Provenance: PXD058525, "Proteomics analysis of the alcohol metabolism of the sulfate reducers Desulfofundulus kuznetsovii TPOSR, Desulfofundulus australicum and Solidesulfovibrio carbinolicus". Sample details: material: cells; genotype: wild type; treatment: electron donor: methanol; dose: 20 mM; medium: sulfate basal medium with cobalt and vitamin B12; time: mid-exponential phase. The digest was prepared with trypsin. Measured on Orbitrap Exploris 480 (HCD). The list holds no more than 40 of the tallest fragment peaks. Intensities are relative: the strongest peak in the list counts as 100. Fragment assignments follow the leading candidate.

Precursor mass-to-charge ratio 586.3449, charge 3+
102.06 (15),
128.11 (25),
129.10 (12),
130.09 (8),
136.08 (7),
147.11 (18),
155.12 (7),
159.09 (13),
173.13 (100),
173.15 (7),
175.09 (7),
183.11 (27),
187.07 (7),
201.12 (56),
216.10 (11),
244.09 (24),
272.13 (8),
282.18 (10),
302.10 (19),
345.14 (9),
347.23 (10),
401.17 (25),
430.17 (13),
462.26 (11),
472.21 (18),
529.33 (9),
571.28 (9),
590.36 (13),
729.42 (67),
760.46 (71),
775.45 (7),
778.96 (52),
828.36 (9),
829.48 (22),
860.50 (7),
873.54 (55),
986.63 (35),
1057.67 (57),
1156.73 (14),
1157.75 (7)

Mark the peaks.
* 173.13 = a2
* 760.46 = y7
* 729.42 = y14^2+
* 1057.67 = y10
* 201.12 = b2
* 873.54 = y8
* 778.96 = y15^2+
* 986.63 = y9
* 183.11 = b2-18
* 401.17 = internal VGDE
* 829.48 = y16^2+
* 302.10 = internal GDE
* 147.11 = y1
* 102.06 = imm E
* 1156.73 = y11
* 590.36 = y5
* 129.10 = y1-18
* 462.26 = y4
* 282.18 = b3-18
* 347.23 = y3
* 529.33 = y10^2+
* 130.09 = y1-17
* 272.13 = internal VGD

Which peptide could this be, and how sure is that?
  VTVGDEVAIIGIKDTVK [secure, 99%]